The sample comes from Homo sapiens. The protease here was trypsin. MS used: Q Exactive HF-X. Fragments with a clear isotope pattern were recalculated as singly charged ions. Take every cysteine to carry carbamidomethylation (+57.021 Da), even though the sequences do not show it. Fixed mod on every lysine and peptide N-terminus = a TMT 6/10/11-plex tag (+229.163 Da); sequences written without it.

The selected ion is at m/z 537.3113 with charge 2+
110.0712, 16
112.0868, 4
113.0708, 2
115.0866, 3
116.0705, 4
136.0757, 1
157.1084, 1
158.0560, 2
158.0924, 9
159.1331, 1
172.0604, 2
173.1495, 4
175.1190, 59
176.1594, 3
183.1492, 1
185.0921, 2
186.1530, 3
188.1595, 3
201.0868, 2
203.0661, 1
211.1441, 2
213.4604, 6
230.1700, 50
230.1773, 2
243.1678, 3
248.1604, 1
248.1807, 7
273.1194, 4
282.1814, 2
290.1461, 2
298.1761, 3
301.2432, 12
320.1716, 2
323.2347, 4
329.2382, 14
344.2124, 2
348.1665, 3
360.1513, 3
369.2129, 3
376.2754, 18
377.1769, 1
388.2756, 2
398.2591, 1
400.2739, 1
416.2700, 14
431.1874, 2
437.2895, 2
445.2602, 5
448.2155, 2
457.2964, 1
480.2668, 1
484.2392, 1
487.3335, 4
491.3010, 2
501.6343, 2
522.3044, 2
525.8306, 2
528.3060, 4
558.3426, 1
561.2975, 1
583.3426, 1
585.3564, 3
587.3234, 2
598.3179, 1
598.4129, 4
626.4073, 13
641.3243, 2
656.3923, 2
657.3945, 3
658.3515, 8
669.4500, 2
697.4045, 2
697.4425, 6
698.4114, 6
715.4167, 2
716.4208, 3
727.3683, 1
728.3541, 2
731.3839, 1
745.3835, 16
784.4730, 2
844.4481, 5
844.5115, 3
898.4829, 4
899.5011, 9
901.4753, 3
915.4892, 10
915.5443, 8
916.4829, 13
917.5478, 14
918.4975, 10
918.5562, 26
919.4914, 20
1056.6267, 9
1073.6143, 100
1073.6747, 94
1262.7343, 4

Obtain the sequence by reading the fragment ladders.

The precursor, m/z 537.3113 with charge state 2+, has neutral mass 1072.608 Da.

Reading the y ions from the C-terminus, with water plus a proton (19.018) as the start:
y1 175.1190: +156.1012 = R
y2 290.1461: +115.0271 = D
y3 377.1769: +87.0308 = S
y4 448.2155: +71.0386 = A
y5 561.2975: +113.0820 = L/I
y6 658.3515: +97.0540 = P
y7 745.3835: +87.0320 = S
Whole peptide (MH+) minus the last y ion: 328.23 = V with the terminal +229.16

b series, N-terminal residue first, counted from a proton (1.007):
b1 329.2382: +328.2309 = V with the terminal +229.16
b2 416.2700: +87.0318 = S
b4 626.4073: +210.1373 = a mass that would fit L/I + P
b5 697.4425: +71.0352 = A
b6 784.4730: +87.0305 = S
b7 899.5011: +115.0281 = D
MH+ - H2O - last b ion: 156.10 = R

The spectrum is assigned to VSPLASDR, calculated mass 1072.608 Da. These steps cannot tell L from I.

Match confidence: very high
Assigned peaks:
ion	m/z
y1	175.12
y2	290.15
y3	377.18
y4	448.22
y5	561.30
y6	658.35
y7	745.38
b1	329.24
b2	416.27
b4	626.41
b5	697.44
b6	784.47
b7	899.50
y1-H2O	157.11
y1-NH3	158.09
y2-NH3	273.12
y3-NH3	360.15
y4-NH3	431.19
y6-NH3	641.32
y7-H2O	727.37
y7-NH3	728.35
b2-H2O	398.26
a1	301.24
a2	388.28
a4	598.41
a5	669.45
parent-H2O++	528.31
parent	1073.61
internal PLA	282.18
internal SPL	298.18
internal SPLA	369.21
internal PLASD	484.24
imm(R-NH3)	112.09
tag ion	230.17